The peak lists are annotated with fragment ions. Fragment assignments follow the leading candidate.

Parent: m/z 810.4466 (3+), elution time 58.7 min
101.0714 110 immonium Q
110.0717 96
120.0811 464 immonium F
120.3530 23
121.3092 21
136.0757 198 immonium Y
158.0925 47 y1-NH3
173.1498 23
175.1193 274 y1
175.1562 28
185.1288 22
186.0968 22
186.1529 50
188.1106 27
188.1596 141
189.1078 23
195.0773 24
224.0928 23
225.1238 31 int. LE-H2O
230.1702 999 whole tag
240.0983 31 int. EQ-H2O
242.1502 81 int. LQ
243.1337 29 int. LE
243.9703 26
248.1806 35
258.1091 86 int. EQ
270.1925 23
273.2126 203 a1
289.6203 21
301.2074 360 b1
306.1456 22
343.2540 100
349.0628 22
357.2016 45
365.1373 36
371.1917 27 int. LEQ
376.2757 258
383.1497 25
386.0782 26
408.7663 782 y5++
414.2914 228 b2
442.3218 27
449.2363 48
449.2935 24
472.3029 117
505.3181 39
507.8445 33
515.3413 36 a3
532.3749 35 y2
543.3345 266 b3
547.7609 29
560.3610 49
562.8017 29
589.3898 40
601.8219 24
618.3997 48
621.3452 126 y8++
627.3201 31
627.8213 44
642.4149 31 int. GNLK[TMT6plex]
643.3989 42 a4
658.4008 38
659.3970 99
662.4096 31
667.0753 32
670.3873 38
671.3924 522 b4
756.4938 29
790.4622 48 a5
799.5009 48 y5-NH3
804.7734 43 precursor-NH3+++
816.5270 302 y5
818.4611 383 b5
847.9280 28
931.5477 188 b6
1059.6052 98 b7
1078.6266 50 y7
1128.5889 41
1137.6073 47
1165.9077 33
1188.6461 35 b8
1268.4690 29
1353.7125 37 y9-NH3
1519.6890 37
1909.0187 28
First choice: [TMT6plex]-ALEQFLQEYFDGNLK[TMT6plex]R
Estimated confidence: 99%
Other candidates: -
Chemical formula: C106[13C]8H175N25[15N]2O31 | Theoretical neutral mass: 2428.3156 Da | Mass error: +1.0 ppm | Backbone bonds with an ion: 12 of 15 | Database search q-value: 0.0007 | Taxon: Mus musculus | Measured neutral mass: 2428.318 Da

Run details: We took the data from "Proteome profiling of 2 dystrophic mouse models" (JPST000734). The sample derives from Mus musculus. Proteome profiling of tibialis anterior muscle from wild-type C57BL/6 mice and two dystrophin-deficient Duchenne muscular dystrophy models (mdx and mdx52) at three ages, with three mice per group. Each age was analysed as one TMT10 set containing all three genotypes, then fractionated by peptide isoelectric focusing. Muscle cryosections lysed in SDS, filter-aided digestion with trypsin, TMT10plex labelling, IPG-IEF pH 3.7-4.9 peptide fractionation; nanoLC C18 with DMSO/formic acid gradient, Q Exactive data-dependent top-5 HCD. The sample: strain: C57BL/6 background; material: tibialis anterior muscle; health: mixed: healthy and Duchenne muscular dystrophy models; multiplexed genotypes: wild type, mdx, mdx52 (3 mice each); fraction: IEF fraction 59. The protease used was trypsin. The instrument in this experiment was Q Exactive; ions were fragmented by HCD.